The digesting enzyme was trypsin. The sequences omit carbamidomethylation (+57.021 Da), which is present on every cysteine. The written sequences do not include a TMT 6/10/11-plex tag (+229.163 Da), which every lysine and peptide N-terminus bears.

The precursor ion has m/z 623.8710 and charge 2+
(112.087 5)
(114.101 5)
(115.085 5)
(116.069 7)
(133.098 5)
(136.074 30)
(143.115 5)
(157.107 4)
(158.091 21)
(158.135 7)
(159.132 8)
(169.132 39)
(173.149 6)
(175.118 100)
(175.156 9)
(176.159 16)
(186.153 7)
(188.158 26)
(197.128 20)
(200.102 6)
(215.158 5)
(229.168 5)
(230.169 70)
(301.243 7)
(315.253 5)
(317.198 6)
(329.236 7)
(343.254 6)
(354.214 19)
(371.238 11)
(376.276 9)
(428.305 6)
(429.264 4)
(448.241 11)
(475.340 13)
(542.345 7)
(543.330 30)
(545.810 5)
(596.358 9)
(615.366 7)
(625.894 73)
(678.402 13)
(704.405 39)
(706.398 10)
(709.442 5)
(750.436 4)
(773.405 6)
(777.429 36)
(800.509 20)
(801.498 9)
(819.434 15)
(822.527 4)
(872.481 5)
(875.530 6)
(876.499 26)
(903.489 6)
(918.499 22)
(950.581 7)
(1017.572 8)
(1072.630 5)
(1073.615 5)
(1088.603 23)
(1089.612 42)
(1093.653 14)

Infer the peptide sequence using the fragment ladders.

Precursor m/z 623.8710, charge 2+, neutral mass 1245.727 Da.

We read the y series from the C-terminus, starting from water plus a proton (19.018):
y1 175.118: +156.100 = R
y3 371.238: +196.120 = possibly P + V
y? 704.405: +333.167 = possibly F + W
y? 819.434: +115.029 = D
y? 918.499: +99.065 = V
Whole peptide (MH+) minus the last y ion: 328.24 = V with the terminal +229.16

The b ladder begins at 1.007 (a proton) and is read from the N-terminus:
b1 329.236: +328.229 = V with the terminal +229.16
b2 428.305: +99.069 = V
b3 543.330: +115.025 = D
b4 706.398: +163.068 = Y
b5 777.429: +71.031 = A
b6 876.499: +99.070 = V
Going from the last b ion to the whole peptide (MH+ minus water): 352.23 = a gap, not read here

Putting the steps together: VVDYAV[196.120]R. This is not a full sequence.

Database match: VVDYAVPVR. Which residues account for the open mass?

196.120 = PV (calculated 196.121)
Total: 1245.728 Da calculated, 1245.727 Da from the precursor.

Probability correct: 99%
Identified fragments: 175.118 -> y1+, 371.238 -> y3+, 704.405 -> y6+, 819.434 -> y7+, 918.499 -> y8+, 329.236 -> b1+, 428.305 -> b2+, 543.330 -> b3+, 706.398 -> b4+, 777.429 -> b5+, 876.499 -> b6+, 157.107 -> y1-H2O+, 158.091 -> y1-NH3+, 354.214 -> y3-NH3+, 301.243 -> a1+, 678.402 -> a4+, 169.132 -> int. VP-CO, 197.128 -> int. VP, 112.087 -> imm R-NH3, 136.074 -> imm Y, 230.169 -> intact tag